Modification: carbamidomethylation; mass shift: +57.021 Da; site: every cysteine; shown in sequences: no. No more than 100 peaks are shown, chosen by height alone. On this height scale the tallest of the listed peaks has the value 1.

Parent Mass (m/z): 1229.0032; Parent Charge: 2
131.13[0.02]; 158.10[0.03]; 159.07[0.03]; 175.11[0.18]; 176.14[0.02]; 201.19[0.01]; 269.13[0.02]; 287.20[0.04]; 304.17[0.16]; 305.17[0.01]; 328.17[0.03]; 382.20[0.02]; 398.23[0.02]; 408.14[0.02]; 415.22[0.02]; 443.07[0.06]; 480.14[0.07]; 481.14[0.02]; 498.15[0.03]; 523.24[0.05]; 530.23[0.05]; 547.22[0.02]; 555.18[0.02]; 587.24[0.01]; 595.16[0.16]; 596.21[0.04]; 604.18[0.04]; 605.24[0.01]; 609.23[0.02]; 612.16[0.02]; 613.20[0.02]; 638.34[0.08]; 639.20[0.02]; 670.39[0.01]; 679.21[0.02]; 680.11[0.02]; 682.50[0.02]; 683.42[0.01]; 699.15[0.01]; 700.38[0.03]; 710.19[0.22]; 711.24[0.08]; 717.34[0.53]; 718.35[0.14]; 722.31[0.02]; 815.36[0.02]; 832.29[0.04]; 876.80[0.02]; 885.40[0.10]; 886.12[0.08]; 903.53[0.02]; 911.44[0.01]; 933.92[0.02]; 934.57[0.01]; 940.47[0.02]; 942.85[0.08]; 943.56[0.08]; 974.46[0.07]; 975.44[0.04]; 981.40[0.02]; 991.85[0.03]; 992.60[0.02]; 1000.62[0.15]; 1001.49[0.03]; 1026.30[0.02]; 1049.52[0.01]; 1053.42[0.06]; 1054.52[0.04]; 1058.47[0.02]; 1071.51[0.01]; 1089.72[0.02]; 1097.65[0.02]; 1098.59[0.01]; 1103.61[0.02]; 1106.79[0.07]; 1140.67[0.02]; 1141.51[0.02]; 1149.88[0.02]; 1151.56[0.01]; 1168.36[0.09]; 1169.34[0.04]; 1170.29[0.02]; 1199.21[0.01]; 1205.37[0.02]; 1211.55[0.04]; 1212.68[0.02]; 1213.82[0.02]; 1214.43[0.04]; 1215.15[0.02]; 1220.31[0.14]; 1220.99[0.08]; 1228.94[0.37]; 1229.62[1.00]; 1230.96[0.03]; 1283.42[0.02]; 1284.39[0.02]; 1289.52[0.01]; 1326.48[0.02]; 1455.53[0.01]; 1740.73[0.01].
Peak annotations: 175.11 y1 | 304.17 y2 | 547.22 y4 | 604.18 y5 | 717.34 y6 | 832.29 y7 | 903.53 y8 | 974.46 y9 | 1103.61 y10 | 1289.52 y11 | 1106.79 y20^2+ | 480.14 b5 | 595.16 b6 | 710.19 b7 | 1168.36 b12 | 1740.73 b17 | 158.10 y1-17 | 287.20 y2-17 | 415.22 y3-18 | 530.23 y4-17 | 587.24 y5-17 | 700.38 y6-17 | 815.36 y7-17 | 885.40 y8-18 | 131.13 a2 | 1326.48 a13 | 1455.53 a14 | 1220.31 parent-18^2+ | 1220.99 parent-17^2+ | 481.14 b5 13C | 596.21 b6 13C | 605.24 y5 13C | 711.24 b7 13C | 718.35 y6 13C | 975.44 y9 13C | 1169.34 b12 13C
Candidate sequences:
1) SASPDDDLGSSNWEAADLGNEER with a sodium ion in place of a proton (+21.982 Da); the site is not settled [probable]
Protein match: Small acidic protein (SMAP, O00193)
Protein positions: 15-37
Measured neutral mass: 2455.992 Da

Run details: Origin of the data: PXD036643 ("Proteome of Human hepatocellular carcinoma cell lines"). Organism of origin: Homo sapiens. Proteomic profiling of nine commonly used hepatocellular carcinoma cell lines, with each cell line's digest fractionated by high-pH reversed-phase chromatography into six fractions and analysed by data-dependent LC-MS/MS. The aim is a proteome overview of the cell lines and a spectral library for DIA quantification. The runs here are the six fractions of one replicate of the HCCLM3 cell line. Sample conditions: run type: fraction series; strain: HCCLM3; material: cultured cells; health: hepatocellular carcinoma; medium: DMEM with 10% fetal bovine serum; extract: whole-cell lysate tryptic peptides, high-pH reversed-phase fractionated; fraction: 1. Proteins were cut into peptides with trypsin. Acquired on Q Exactive HF with HCD. MS2 resolution: low (0.5 m/z tolerance).